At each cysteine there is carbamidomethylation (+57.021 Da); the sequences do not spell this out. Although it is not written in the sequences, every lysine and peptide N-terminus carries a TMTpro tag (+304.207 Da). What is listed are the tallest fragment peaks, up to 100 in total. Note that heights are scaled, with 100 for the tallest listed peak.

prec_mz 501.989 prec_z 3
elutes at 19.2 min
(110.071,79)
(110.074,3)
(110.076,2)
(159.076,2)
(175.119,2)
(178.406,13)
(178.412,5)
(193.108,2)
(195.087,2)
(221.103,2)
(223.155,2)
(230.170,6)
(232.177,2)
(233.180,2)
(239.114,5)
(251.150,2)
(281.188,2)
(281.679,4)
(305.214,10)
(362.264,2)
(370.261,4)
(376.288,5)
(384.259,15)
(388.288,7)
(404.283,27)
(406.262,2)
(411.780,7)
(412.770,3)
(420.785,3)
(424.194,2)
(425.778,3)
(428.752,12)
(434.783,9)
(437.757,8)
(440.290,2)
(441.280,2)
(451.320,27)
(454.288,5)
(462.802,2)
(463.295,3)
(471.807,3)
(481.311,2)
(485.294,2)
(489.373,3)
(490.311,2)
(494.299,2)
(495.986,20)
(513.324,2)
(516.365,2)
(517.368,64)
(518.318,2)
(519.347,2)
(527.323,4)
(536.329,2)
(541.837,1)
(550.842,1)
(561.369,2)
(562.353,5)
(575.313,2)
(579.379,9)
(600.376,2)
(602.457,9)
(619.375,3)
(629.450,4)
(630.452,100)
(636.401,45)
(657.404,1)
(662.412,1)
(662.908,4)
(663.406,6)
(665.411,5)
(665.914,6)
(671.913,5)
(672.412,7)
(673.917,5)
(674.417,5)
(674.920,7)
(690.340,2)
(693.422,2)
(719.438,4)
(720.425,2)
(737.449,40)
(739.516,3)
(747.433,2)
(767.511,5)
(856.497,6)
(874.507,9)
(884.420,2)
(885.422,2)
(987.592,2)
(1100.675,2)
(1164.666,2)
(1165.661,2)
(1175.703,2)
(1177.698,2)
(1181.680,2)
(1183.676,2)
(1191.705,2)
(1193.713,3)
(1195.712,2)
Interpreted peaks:
451.32	y1 +K
579.38	y2 +Q
636.40	y3 +G
737.45	y4 +T
874.51	y5 +H
437.76	y5^2+
987.59	y6 +L
494.30	y6^2+
1100.68	y7 +L
550.84	y7^2+
404.28	b1 +V
517.37	b2 +L
630.45	b3 +L
767.51	b4 +H
384.26	b4^2+
434.78	b5^2+ +T
463.30	b6^2+ +G
527.32	b7^2+ +Q
561.37	y2-18
562.35	y2-17
281.68	y2-17^2+
619.38	y3-17
719.44	y4-18
720.43	y4-17
856.50	y5-18
428.75	y5-18^2+
485.29	y6-18^2+
541.84	y7-18^2+
425.78	b5-18^2+
454.29	b6-18^2+
518.32	b7-18^2+
376.29	a1
489.37	a2
602.46	a3
739.52	a4
495.99	precursor-18^3+
159.08	int. TG
221.10	int. HT-18
223.16	int. LH-28
239.11	int. HT
251.15	int. LH
424.19	int. HTGQ
110.07	immonium H
305.21	cleaved tag
Ranked matches:
- VLLHTGQK: confident, 99%
Molecular formula: C56[13C]14H120N14[15N]4O17 | Explained intensity: 76% | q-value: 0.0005 | Protein's organism: Homo sapiens | Observed mass: 1502.945 Da | Cleavage: one end was not made by the enzyme

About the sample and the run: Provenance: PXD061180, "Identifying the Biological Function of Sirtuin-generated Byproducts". Biological source: Homo sapiens. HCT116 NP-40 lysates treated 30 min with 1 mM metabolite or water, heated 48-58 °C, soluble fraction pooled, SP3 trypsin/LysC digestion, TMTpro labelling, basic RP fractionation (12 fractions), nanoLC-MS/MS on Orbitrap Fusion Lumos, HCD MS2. Sample conditions: strain: HCT116; material: cell lysate; extract: soluble fraction after 48-58 °C heat gradient; multiplexed treatments: water control, O-acetyl-ADP-ribose, ADP-ribose, nicotinamide, NAD, AMP (1 mM each). For digestion, trypsin was used. MS2 spectra: HCD, acquired on Orbitrap Fusion Lumos.